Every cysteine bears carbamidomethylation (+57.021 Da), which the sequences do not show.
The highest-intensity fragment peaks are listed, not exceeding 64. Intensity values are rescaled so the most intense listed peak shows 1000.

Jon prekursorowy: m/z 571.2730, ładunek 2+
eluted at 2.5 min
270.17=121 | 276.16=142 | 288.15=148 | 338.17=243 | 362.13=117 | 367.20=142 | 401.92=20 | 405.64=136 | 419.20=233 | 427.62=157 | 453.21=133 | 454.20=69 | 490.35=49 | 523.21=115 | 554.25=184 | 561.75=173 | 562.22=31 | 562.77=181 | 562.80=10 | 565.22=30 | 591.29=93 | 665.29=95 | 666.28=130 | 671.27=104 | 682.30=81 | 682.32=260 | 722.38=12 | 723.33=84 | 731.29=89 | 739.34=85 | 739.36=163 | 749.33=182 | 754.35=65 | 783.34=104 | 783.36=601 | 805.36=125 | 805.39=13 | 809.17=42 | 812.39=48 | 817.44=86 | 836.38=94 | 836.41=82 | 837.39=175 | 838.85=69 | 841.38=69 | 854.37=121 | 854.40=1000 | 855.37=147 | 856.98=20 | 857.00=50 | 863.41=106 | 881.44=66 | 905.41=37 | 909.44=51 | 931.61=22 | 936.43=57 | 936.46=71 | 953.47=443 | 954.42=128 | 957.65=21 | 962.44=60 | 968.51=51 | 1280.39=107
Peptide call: STVATQTDYR (0.99)
Matched intensity: 41% | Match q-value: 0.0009 | Order not shown by the fragments: S1-T2, D8-R10
Peaks accounted for:
270.17=121 none | 276.16=142 none | 288.15=148 none | 338.17=243 none | 362.13=117 none | 367.20=142 none | 401.92=20 none | 405.64=136 none | 419.20=233 y7-NH3++ | 427.62=157 none | 453.21=133 y3+ | 454.20=69 none | 490.35=49 none | 523.21=115 none | 554.25=184 y4+ | 561.75=173 none | 562.22=31 none | 562.77=181 p-NH3++ | 562.80=10 none | 565.22=30 none | 591.29=93 none | 665.29=95 y5-NH3+ | 666.28=130 none | 671.27=104 none | 682.30=81 none | 682.32=260 y5+ | 722.38=12 none | 723.33=84 none | 731.29=89 none | 739.34=85 none | 739.36=163 none | 749.33=182 none | 754.35=65 none | 783.34=104 none | 783.36=601 y6+ | 805.36=125 none | 805.39=13 none | 809.17=42 none | 812.39=48 none | 817.44=86 none | 836.38=94 y7-H2O+ | 836.41=82 none | 837.39=175 none | 838.85=69 none | 841.38=69 none | 854.37=121 none | 854.40=1000 y7+ | 855.37=147 none | 856.98=20 none | 857.00=50 none | 863.41=106 none | 881.44=66 none | 905.41=37 none | 909.44=51 none | 931.61=22 none | 936.43=57 y8-NH3+ | 936.46=71 none | 953.47=443 y8+ | 954.42=128 none | 957.65=21 none | 962.44=60 none | 968.51=51 none | 1280.39=107 none

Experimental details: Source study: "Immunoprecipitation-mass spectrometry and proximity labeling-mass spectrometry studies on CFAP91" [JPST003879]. Sample origin: Mus musculus. Conditions of this sample: method: nanoLC-MS/MS, timsTOF Pro. The sample was digested using trypsin.